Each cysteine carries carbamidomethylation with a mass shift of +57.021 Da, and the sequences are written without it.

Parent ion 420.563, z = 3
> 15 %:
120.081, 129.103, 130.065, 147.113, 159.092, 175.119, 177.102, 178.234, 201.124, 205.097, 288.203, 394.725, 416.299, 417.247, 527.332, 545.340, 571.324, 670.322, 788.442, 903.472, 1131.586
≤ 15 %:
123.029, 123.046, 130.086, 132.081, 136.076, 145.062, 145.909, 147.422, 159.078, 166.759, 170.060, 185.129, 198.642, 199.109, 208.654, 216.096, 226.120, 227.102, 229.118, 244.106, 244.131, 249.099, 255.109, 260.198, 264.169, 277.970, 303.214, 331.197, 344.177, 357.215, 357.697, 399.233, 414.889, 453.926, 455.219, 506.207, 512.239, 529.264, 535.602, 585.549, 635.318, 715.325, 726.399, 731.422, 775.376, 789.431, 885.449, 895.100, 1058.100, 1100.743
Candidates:
* KDIDGWEIRK 99%
PTMs: none | Formula: C56H90N16O17 | Monoisotopic mass: 1258.6670 Da | Matched intensity: 62% | Bonds covered: 9 of 9 | Neutral mass: 1258.667 Da
Assigned peaks: 129.103 = y1-18, 130.086 = y1-17, 147.113 = y1, 159.092 = immonium W, 201.124 = internal-DI-28, 208.654 = y3^2+, 226.120 = b2-18, 227.102 = b2-17, 229.118 = internal-DI, 244.131 = b2, 264.169 = y4-18^2+, 303.214 = y2, 357.215 = b3, 357.697 = y5-17^2+, 394.725 = y6^2+, 414.889 = prec-17^3+, 416.299 = y3, 455.219 = b4-17, 512.239 = b5-17, 527.332 = y4-18, 529.264 = b5, 545.340 = y4, 731.422 = y5, 788.442 = y6, 885.449 = y7-18, 903.472 = y7, 1131.586 = y9

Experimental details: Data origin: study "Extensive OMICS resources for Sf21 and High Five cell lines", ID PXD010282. Species listed for the study: Spodoptera frugiperda and Trichoplusia ni. Sample conditions: strain: High Five; material: cells; extract: tryptic peptides, high pH reversed-phase prefractionated; method: MaxQuant Andromeda peak list, HCD FTMS. Proteins were digested with trypsin. These are deconvoluted peaks, so an ion of higher charge, the precursor included, can appear at its 1+ m/z.